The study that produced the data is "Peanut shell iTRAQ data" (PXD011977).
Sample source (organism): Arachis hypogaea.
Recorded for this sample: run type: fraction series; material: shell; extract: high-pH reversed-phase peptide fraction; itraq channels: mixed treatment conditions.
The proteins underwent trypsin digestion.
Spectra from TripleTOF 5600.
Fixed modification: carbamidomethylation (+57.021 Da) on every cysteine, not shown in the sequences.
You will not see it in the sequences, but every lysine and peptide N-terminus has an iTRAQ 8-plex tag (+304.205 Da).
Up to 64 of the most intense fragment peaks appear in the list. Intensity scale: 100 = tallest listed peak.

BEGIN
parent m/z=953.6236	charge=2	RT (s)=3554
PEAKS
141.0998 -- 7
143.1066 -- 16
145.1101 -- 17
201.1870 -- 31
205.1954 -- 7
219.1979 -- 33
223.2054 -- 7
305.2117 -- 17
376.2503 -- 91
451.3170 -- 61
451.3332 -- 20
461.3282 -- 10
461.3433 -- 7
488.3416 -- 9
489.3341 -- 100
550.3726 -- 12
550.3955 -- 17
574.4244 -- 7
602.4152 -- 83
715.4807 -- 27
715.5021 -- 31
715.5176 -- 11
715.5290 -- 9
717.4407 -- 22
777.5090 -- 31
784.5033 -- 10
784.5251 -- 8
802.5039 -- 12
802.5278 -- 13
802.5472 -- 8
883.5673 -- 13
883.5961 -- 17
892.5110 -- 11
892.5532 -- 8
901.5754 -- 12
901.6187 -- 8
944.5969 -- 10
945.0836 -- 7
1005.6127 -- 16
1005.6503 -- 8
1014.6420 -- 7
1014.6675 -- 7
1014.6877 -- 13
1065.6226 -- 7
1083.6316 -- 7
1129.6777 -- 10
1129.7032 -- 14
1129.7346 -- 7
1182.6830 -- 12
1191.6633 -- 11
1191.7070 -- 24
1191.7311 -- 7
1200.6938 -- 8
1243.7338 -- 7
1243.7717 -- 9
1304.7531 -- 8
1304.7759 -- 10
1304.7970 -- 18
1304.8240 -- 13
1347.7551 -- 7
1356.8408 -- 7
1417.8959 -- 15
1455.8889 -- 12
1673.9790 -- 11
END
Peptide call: AIIISVIDNLVK 0.99
Chemical formula: C74[13C]14H156N20[15N]2O23; Explained intensity: 57%; Backbone bonds with an ion: 11 of 11; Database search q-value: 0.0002; Stretches of unproven order: none
Peak annotations:
mz,ion
451.3170,y1
550.3955,y2
777.5090,y4
892.5532,y5
1005.6127,y6
1191.7311,y8
1304.7970,y9
1417.8959,y10
376.2503,b1
489.3341,b2
602.4152,b3
715.5021,b4
802.5278,b5
901.6187,b6
1014.6877,b7
1129.7032,b8
1243.7717,b9
1356.8408,b10
1455.8889,b11
784.5251,b5-H2O
883.5961,b6-H2O
461.3433,a2
574.4244,a3
944.5969,precursor-H2O++
945.0836,precursor-NH3++
305.2117,whole tag